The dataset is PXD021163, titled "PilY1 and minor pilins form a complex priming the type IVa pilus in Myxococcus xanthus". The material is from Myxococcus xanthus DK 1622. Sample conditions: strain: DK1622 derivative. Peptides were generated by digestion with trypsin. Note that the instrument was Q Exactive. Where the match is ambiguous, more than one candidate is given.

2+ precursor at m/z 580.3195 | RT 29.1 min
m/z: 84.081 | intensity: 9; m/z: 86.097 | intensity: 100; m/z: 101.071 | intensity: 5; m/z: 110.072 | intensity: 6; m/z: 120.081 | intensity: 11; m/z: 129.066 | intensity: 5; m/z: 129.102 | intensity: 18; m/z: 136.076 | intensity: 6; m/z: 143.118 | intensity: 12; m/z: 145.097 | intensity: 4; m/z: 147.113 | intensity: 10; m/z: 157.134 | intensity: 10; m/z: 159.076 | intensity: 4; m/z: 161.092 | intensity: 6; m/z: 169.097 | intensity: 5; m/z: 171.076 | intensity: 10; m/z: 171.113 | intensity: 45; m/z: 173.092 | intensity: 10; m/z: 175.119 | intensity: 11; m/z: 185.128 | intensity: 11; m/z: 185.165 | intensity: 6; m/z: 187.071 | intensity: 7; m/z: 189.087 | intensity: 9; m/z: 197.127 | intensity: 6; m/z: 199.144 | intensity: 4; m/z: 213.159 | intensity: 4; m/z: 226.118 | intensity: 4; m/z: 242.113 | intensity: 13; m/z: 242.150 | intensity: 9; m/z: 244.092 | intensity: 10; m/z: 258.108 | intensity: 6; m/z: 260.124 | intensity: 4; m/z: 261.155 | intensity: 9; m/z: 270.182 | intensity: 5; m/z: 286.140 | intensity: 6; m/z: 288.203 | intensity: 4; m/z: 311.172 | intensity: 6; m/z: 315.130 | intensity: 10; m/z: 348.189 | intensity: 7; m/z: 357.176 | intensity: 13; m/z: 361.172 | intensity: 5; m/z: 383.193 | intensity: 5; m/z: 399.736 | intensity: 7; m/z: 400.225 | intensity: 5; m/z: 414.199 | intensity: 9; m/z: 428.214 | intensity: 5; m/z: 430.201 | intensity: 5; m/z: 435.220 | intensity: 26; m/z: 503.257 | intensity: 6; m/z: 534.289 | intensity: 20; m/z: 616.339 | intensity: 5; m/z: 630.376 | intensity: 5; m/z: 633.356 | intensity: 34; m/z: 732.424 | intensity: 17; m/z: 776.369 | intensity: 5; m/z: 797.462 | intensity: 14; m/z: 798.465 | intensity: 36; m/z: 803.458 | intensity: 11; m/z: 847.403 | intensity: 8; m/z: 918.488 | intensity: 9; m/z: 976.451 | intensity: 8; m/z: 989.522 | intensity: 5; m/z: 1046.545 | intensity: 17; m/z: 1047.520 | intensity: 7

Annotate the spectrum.
y1	147.113
y2	261.155
y3	348.189
y4	435.220
y5	534.289
y6	633.356
y7	732.424
y8	803.458
y9	918.488
y10	989.522
y11	1046.545
b2	171.113
b3	242.150
b4	357.176
b5	428.214
y1-H2O	129.102
a2	143.118
int. GA-CO	101.071
int. GA	129.066
int. AD-CO	159.076
int. AD	187.071
int. VV	199.144
int. GAD	244.092
int. ADA	258.108
int. AVV	270.182
int. DAV	286.140
int. GADA	315.130
imm. K-NH3	84.081
imm. L/I	86.097

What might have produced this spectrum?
{"LGADAVVVSSNK": "very strong"}
Probably mixed in: IAEAC(+57.02)LEGAAR [z=2] - y1 175.119, b2 185.128, y5 503.257, y6 616.339, y7 776.369, y8 847.403, y9 976.451